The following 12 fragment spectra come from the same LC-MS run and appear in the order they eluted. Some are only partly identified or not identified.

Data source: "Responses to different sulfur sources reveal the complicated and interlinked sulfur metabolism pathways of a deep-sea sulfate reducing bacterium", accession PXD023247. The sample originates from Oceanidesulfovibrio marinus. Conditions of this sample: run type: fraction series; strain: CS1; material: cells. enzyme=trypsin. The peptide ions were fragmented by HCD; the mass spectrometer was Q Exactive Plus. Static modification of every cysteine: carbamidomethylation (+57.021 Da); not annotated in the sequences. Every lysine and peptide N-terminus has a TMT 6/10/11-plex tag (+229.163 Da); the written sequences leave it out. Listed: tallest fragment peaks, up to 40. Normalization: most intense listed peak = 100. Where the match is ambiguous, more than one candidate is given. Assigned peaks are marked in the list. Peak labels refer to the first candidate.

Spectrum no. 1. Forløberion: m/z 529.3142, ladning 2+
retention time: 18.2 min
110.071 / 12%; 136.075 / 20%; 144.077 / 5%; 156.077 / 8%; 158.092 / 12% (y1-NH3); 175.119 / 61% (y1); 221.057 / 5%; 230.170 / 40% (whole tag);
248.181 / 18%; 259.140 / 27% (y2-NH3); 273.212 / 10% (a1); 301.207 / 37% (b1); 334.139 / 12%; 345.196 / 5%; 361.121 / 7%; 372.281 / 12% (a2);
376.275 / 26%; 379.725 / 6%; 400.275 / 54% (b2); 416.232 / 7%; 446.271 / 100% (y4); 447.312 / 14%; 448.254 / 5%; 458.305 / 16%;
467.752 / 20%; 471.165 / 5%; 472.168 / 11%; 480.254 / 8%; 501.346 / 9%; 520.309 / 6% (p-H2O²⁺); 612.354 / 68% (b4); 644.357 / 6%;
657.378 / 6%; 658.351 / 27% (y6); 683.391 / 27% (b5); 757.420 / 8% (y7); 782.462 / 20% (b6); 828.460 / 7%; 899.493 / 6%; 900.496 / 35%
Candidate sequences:
- AVPDAVTR: 99%
Chemical formula: C43[13C]4H81N12[15N]O14
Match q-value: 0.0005

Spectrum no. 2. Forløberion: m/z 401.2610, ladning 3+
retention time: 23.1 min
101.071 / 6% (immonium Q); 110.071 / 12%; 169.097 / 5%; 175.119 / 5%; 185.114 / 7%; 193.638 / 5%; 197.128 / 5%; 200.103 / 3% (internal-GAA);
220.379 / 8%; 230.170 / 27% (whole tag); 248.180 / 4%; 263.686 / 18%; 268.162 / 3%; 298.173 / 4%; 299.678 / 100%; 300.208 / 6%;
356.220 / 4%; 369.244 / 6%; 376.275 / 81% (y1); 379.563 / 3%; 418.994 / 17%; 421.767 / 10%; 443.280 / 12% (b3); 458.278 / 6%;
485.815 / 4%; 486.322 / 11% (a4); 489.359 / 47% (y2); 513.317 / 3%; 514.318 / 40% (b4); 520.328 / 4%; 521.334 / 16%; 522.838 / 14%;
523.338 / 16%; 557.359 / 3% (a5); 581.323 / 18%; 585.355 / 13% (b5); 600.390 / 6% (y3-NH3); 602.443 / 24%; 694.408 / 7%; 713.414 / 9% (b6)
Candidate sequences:
- VGGAAQIK: 99%
Chemical formula: C48[13C]8H98N12[15N]2O14
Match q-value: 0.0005
Taxon: Oceanidesulfovibrio marinus

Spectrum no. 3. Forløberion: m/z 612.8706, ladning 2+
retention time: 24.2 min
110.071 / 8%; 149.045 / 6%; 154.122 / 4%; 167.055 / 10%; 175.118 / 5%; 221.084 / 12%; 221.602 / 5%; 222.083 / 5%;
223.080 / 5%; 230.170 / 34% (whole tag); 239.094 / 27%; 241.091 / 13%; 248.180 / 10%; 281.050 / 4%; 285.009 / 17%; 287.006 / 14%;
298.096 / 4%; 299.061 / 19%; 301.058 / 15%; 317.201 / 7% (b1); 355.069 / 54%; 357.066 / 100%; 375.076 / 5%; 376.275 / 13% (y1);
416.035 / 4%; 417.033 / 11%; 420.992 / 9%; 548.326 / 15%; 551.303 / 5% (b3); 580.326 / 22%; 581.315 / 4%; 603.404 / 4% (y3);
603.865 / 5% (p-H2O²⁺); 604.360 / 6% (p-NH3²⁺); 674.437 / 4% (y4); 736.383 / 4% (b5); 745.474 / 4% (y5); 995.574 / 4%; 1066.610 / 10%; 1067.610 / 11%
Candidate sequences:
- SYAANLK: 90%
Chemical formula: C50[13C]8H95N11[15N]2O15
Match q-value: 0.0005
Taxon: Oceanidesulfovibrio marinus

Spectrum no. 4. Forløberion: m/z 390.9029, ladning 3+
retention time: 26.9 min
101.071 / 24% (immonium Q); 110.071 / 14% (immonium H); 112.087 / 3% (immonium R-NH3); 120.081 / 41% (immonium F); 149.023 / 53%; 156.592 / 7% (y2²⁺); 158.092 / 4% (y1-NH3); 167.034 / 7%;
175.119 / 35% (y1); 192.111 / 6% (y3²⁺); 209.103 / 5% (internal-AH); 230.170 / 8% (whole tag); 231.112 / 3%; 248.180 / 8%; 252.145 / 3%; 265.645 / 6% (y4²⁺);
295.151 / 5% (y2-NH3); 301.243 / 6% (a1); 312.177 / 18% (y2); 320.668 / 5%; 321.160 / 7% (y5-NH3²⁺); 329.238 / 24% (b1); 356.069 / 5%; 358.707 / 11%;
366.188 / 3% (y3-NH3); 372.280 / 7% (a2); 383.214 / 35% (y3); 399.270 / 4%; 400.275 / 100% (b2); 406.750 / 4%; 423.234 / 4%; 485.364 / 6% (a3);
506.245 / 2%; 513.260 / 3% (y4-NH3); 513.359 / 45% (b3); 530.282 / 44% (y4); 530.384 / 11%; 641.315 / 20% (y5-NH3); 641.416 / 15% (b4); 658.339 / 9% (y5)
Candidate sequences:
- VALQFAHR: 99%
Chemical formula: C51[13C]4H88N15[15N]O12
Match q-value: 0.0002
Taxon: Oceanidesulfovibrio marinus

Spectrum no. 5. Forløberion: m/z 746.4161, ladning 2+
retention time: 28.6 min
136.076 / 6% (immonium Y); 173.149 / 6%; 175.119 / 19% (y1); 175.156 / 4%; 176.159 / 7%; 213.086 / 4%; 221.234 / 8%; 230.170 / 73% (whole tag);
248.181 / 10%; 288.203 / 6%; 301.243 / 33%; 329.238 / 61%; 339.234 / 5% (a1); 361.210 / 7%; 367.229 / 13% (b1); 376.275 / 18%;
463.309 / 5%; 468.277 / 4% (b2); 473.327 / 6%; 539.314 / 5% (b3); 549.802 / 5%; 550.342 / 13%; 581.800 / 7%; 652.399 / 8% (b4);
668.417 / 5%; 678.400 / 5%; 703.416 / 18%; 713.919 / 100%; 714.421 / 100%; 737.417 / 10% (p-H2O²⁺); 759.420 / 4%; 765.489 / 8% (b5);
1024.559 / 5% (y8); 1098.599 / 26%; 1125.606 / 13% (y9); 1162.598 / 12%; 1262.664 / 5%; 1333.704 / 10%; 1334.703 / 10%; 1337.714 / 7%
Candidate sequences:
- HTALIFQNYR: 90%
Chemical formula: C66[13C]4H107N18[15N]O17
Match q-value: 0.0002

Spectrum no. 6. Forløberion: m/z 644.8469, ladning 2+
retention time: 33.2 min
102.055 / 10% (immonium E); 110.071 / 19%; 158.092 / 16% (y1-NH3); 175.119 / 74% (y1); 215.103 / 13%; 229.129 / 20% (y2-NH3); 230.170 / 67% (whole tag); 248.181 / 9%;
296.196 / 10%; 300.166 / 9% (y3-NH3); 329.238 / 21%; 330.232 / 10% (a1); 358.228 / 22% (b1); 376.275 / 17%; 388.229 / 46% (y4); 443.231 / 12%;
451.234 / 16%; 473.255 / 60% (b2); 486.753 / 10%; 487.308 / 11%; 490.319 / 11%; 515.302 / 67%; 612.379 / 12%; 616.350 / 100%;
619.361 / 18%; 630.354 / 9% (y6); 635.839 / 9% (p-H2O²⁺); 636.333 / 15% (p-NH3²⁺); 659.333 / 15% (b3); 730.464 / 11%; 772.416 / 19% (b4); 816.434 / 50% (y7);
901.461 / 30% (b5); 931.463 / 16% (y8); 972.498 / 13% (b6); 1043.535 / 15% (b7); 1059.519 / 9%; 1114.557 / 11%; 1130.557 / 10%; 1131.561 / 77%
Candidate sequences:
- QDWLEAAAR: 99%
Chemical formula: C54[13C]4H90N15[15N]O17
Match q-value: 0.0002

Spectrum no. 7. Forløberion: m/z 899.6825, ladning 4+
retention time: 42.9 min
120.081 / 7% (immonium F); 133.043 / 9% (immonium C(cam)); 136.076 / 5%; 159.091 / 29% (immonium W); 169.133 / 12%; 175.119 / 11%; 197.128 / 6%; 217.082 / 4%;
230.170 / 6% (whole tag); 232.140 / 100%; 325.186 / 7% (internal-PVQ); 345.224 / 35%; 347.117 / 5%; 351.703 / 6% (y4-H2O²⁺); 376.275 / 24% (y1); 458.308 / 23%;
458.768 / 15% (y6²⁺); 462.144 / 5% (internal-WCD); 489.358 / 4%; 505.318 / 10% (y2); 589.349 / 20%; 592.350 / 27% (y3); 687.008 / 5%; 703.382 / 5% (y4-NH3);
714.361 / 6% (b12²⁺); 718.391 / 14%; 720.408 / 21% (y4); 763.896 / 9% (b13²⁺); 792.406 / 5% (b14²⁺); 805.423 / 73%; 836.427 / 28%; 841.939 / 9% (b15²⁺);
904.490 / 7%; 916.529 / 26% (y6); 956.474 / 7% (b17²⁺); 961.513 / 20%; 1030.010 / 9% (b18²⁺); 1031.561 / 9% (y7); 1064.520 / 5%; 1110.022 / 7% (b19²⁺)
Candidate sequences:
- NAVATGATIDHM(ox)VGVDNFCWCDPVQSEK: 90%
Chemical formula: C148[13C]8H241N39[15N]2O50S3
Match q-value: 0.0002
Taxon: Oceanidesulfovibrio marinus

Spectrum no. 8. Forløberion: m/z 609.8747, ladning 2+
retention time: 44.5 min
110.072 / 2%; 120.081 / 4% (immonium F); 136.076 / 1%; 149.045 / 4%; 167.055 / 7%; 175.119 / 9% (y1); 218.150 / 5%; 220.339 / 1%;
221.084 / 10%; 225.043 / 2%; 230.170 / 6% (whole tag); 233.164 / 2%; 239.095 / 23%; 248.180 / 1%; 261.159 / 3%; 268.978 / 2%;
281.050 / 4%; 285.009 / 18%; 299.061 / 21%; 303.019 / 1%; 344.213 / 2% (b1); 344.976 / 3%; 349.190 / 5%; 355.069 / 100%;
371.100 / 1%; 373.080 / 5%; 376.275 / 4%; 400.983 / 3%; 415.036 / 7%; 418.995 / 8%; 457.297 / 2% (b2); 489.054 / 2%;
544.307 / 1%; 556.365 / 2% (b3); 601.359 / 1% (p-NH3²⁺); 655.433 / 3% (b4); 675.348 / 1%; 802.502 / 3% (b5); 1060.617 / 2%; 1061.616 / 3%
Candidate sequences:
- NIVVFIER: 90%
Chemical formula: C54[13C]4H96N13[15N]O14
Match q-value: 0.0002
Taxon: Oceanidesulfovibrio marinus

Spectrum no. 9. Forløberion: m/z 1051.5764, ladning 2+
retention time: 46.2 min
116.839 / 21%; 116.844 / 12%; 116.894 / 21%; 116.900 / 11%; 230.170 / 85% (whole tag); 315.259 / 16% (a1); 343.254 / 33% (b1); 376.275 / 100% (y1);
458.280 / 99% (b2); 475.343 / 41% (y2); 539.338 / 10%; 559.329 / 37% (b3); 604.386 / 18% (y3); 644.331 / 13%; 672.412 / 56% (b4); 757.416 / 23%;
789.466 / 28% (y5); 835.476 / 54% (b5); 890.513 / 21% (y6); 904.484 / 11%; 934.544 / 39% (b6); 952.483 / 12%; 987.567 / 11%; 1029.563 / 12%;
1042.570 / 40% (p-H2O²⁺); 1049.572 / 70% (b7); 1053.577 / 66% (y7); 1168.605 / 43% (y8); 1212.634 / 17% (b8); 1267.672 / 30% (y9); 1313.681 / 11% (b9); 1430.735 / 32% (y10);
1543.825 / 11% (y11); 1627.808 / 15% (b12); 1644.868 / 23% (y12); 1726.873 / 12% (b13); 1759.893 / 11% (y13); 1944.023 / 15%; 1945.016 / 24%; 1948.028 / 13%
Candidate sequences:
- LDTLYVDYTGQEVK: 99%
Chemical formula: C90[13C]8H154N18[15N]2O30
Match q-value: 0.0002

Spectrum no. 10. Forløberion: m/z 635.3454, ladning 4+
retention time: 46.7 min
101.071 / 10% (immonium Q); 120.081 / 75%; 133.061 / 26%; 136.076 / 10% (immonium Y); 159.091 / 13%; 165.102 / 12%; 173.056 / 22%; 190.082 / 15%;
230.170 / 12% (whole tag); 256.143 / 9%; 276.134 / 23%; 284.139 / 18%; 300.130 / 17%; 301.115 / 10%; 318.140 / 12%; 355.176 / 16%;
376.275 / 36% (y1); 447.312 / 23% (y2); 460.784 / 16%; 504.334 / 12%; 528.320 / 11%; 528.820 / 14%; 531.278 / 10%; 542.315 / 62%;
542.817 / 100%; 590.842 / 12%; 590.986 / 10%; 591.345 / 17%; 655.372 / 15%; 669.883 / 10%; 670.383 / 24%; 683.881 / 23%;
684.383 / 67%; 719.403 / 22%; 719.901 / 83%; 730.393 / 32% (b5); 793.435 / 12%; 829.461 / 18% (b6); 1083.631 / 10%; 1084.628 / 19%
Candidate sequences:
- VQSADVPITMEYVAETQAK: 60%

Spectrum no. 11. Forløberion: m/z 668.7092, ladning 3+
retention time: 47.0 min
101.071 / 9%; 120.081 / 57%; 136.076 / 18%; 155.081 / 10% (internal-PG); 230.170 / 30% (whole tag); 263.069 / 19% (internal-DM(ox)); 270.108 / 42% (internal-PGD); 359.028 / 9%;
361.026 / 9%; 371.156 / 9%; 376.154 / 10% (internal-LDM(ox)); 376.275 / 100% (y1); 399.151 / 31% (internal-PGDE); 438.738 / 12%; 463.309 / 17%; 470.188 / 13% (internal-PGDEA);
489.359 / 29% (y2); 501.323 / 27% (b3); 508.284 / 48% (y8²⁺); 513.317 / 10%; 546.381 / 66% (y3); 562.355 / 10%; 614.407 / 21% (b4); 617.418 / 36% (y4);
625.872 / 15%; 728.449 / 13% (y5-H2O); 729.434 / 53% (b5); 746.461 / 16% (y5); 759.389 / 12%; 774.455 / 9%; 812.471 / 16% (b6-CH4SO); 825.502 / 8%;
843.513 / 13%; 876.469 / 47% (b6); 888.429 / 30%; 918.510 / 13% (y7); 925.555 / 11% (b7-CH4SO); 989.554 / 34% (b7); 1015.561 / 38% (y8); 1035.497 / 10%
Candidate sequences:
- ASILDM(ox)LPGDEAGIK: 99%
Chemical formula: C82[13C]8H152N18[15N]2O28S
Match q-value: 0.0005
Taxon: Oceanidesulfovibrio marinus

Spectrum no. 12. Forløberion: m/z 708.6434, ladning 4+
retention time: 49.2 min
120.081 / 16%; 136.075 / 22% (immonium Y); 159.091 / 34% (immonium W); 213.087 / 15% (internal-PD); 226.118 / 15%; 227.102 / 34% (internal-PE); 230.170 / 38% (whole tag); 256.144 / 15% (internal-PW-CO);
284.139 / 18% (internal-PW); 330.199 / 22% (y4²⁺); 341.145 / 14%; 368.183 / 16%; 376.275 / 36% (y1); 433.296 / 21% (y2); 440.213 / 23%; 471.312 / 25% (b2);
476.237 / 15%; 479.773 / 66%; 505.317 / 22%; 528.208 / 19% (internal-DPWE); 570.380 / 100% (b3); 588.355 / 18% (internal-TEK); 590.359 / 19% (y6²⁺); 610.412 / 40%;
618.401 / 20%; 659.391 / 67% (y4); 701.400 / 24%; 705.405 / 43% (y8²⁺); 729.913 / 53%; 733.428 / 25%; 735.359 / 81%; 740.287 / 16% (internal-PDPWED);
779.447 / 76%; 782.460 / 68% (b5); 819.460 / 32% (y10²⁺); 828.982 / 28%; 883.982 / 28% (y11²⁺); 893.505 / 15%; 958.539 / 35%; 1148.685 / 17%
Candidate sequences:
- QLVPDPWEDITEKYPEGK: 99%
Chemical formula: C122[13C]12H206N25[15N]3O38
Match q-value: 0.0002
Taxon: Oceanidesulfovibrio marinus